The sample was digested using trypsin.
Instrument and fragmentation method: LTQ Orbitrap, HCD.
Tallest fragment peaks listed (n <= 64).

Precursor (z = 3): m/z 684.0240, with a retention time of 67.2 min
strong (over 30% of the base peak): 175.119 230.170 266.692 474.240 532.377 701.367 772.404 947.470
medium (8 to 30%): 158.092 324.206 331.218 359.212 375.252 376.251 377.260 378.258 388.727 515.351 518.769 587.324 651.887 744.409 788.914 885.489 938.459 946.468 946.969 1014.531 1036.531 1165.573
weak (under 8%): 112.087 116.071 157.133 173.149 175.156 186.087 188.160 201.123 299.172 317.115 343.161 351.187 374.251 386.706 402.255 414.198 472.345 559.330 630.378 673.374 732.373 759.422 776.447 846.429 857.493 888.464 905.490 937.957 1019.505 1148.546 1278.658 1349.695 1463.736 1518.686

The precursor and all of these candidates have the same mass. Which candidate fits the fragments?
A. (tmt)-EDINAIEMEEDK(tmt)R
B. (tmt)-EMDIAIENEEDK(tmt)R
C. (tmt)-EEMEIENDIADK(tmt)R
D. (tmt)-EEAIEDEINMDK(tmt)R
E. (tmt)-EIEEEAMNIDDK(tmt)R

A ((tmt)-EDINAIEMEEDK(tmt)R).

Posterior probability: 99%
Fragment annotation: 175.119 [y1], 532.377 [y2], 266.692 [y2^2], 324.206 [y3^2], 776.447 [y4], 388.727 [y4^2], 905.490 [y5], 1036.531 [y6], 518.769 [y6^2], 1165.573 [y7], 1278.658 [y8], 1349.695 [y9], 1463.736 [y10], 732.373 [y10^2], 788.914 [y11^2], 846.429 [y12^2], 359.212 [b1], 474.240 [b2], 587.324 [b3], 701.367 [b4], 772.404 [b5], 885.489 [b6], 1014.531 [b7], 1518.686 [b11], 158.092 [y1-NH3], 515.351 [y2-NH3], 630.378 [y3-NH3], 759.422 [y4-NH3], 888.464 [y5-NH3], 1019.505 [y6-NH3], 1148.546 [y7-NH3], 331.218 [a1], 559.330 [a3], 673.374 [a4], 744.409 [a5], 857.493 [a6], 186.087 [int NA], 299.172 [int INA], 343.161 [int DIN], 414.198 [int DINA], 112.087 [immonium R-NH3], 230.170 [tag ion]